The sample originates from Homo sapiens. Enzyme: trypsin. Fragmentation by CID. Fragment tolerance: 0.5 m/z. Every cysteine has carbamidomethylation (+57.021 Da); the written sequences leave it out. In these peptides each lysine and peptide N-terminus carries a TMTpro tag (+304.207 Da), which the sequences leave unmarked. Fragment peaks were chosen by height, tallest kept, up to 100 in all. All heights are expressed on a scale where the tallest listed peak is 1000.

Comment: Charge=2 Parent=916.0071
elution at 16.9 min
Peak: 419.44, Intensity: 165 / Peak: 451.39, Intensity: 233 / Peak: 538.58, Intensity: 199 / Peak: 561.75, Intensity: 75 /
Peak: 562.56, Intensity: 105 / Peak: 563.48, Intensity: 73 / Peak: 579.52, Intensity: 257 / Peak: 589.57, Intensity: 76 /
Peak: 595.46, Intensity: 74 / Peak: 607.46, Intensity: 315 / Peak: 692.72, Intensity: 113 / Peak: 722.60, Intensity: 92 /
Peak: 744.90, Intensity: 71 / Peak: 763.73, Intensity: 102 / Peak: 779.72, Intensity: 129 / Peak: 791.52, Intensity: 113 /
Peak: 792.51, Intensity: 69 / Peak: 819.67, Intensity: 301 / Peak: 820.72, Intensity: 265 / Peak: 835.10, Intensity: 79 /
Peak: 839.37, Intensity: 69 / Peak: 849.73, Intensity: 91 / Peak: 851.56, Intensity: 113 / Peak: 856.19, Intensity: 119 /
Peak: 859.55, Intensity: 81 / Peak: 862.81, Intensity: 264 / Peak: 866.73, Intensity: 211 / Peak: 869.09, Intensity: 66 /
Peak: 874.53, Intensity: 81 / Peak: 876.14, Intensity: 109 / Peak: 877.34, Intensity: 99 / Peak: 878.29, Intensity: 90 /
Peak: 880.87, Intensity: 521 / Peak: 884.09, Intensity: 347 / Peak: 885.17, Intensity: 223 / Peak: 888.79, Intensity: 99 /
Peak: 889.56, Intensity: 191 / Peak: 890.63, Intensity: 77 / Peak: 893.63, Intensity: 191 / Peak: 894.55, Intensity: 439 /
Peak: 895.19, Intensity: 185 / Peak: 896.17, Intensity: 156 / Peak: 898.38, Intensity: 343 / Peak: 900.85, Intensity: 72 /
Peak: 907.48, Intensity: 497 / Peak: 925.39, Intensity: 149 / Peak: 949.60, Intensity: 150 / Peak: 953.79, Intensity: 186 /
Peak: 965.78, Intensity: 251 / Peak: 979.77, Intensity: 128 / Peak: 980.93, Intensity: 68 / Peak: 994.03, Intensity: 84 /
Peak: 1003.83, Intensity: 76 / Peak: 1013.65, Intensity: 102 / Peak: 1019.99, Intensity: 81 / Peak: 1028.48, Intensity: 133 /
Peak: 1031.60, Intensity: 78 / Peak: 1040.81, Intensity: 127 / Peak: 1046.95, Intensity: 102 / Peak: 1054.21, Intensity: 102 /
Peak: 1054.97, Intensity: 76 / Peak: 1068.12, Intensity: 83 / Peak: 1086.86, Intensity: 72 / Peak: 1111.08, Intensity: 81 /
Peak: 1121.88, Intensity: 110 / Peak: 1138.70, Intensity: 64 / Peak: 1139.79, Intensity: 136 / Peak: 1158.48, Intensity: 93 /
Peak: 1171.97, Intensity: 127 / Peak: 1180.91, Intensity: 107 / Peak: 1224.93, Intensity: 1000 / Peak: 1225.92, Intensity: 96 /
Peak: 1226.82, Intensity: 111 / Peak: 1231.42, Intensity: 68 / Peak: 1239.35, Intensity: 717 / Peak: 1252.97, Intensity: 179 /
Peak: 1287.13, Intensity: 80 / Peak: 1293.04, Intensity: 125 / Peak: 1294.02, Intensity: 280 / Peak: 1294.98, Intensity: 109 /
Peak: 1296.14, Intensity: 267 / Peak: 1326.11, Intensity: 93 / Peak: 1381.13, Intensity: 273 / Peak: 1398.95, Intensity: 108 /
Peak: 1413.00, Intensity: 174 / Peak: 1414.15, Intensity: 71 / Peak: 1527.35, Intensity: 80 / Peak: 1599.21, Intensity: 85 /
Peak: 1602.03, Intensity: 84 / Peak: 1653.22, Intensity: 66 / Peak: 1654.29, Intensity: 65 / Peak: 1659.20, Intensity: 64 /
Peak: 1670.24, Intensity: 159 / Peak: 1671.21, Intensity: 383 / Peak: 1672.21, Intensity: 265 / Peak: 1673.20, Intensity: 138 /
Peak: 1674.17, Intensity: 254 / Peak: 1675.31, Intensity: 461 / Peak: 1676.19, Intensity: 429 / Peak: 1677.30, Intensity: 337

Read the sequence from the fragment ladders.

The neutral mass is 1830.000 Da for the 2+ precursor at m/z 916.0071.

y ladder as read from the C-terminus, with water plus a proton (19.018) as the base:
y1 451.39: +432.37 = K(+304.21)
y3 692.72: +241.33 = a gap that fits L/I + Q (order open)
y4 779.72: +87.00 = S
y5 866.73: +87.01 = S
y6 953.79: +87.06 = S
y7 1040.81: +87.02 = S
y9 1224.93: +184.12 = a gap that fits A + L/I, or P + S (order open)
y10 1326.11: +101.18 = T
y11 1413.00: +86.89 = S
The whole peptide (MH+) lies 418.01 above the last y ion, matching N with the terminal +304.21

b series, N-terminal residue first, counted from a proton (1.007):
b1 419.44: +418.43 = N with the terminal +304.21
b3 607.46: +188.02 = a gap that fits G + M, or S + T (order open)
b5 791.52: +184.06 = a gap that fits A + L/I, or P + S (order open)
b7 965.78: +174.26 = possibly S + S
b9 1139.79: +174.01 = possibly S + S
b10 1252.97: +113.18 = L/I
Last b -> MH+ - H2O (whole peptide): 560.03 = a gap that fits K(+304.21) + Q (order open)

Joining the ladders at b 1252.97 and y 451.39: 127.65 = Q

Reading, N- to C-terminus: NST[184.06]SSSSLQK (unresolved stretches are given as masses). L = Leu or Ile.

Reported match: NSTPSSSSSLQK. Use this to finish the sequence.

PS weighs 184.085, for the gap of 184.06.
Peptide mass: 1829.998 Da (calculated).

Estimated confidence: firm
Annotation: 419.44 b1, 451.39 y1, 562.56 y2-NH3, 579.52 y2 or a3, 589.57 b3-H2O, 607.46 b3, 692.72 y3, 763.73 a5, 779.72 y4, 791.52 b5, 792.51 b5 isotope, 849.73 y5-NH3, 866.73 y5, 907.48 parent-H2O 2+, 953.79 y6, 965.78 b7, 1040.81 y7, 1139.79 b9, 1224.93 y9, 1225.92 y9 isotope, 1252.97 b10, 1326.11 y10, 1413.00 y11, 1414.15 y11 isotope